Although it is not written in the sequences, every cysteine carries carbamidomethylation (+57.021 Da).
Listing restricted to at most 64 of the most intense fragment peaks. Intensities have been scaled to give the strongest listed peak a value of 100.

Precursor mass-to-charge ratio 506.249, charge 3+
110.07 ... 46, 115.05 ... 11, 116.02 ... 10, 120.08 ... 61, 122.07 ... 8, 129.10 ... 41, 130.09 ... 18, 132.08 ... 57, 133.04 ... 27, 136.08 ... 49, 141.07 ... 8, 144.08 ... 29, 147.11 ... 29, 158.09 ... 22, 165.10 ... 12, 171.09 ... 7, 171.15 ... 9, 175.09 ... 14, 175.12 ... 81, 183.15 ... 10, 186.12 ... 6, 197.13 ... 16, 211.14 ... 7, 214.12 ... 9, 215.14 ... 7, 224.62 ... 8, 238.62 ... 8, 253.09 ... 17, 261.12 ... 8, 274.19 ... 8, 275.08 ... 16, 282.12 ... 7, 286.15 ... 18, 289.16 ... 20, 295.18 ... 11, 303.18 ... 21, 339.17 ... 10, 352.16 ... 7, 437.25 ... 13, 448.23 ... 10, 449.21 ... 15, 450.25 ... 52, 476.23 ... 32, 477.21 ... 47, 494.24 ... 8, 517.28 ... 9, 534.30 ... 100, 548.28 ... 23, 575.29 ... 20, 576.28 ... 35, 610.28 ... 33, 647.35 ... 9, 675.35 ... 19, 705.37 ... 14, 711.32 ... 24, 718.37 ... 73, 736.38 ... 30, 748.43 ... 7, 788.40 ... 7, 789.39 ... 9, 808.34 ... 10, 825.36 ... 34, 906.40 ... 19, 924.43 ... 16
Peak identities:
mz,ion
175.12,y_1 +R
303.18,y_2 +Q
450.25,y_3 +F
610.28,y_4 +C
711.32,y_5 +T
825.36,y_6 +N
924.43,y_7 +V
494.24,b_4
158.09,y_1-NH3
286.15,y_2-NH3
808.34,y_6-NH3
339.17,b_3-H2O
476.23,b_4-H2O
477.21,b_4-NH3
238.62,b_4-H2O^2+
575.29,b_5-H2O
576.28,b_5-NH3
675.35,b_6-NH3
788.40,b_7-H2O
789.39,b_7-NH3
186.12,int. VN-CO
214.12,int. VN
253.09,int. DH
352.16,int. DHV
110.07,imm H
120.08,imm F
133.04,imm C(cam)
Match: QLDHVVNTCFQR (99%)
PTMs: only the fixed ones; Chemical formula: C64H101N21O20S; Monoisotopic mass: 1515.7252 Da; Cleavages seen: 8 of 11; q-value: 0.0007; Termini: one end was not made by the enzyme; Order taken from the database: Q1-H4

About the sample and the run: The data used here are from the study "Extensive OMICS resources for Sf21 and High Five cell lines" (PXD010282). The study covers Spodoptera frugiperda and Trichoplusia ni. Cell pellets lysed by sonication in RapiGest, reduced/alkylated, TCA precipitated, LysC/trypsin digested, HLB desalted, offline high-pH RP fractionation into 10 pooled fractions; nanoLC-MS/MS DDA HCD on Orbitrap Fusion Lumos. Experimental condition: strain: Sf21; material: cells; extract: tryptic peptides, high pH reversed-phase prefractionated; method: MaxQuant Andromeda peak list, HCD FTMS. The sample was digested using trypsin. The software merged each recognised isotope cluster into one peak at charge 1.